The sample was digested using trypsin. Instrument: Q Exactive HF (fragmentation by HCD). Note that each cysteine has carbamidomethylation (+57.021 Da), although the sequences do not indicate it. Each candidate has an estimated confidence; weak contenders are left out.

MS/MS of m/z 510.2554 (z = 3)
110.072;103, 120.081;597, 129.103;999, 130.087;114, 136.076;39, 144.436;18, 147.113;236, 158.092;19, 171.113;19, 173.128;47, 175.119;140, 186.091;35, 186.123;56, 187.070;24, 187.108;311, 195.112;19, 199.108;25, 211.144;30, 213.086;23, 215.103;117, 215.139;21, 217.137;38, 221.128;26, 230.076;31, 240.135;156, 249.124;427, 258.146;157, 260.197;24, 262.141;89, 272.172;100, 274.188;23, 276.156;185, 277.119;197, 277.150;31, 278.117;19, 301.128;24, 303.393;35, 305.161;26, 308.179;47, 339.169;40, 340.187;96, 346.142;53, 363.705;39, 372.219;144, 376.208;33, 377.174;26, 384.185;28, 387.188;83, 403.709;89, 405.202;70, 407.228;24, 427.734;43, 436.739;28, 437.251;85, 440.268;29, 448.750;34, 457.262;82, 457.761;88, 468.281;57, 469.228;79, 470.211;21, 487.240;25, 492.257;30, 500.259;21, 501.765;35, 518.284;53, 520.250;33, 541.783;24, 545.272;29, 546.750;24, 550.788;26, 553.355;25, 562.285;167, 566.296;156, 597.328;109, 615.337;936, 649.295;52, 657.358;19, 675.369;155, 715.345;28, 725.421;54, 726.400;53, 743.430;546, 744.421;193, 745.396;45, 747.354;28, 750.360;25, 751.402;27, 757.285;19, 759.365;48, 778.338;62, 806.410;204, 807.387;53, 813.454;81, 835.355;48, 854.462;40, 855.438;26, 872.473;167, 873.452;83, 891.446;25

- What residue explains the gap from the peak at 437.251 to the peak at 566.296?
  The separation is 129.045, consistent with glutamate (E) at residue mass 129.043.

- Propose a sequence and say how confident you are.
  TFRDEEGKEYVR - 99%

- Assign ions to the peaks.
  120.081 = F immonium, 136.076 = Y immonium, 158.092 = y1-NH3, 175.119 = y1, 221.128 = a2, 249.124 = b2, 274.188 = y2, 376.208 = y6^2, 437.251 = y3, 492.257 = a4, 520.250 = b4, 546.750 = b9^2, 566.296 = y4, 649.295 = b5, 778.338 = b6, 835.355 = b7

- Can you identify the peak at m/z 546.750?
  Identity of m/z 546.750: b9^2 - the first 9 residues (TFRDEEGKE), charge 2+.

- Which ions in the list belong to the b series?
  b2, b4, b5, b6, b7 and b9.

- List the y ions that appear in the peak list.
  y1, y2, y3, y4 and y6.

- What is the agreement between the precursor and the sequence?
  Theoretical m/z 510.2512; mass error +8.2 ppm.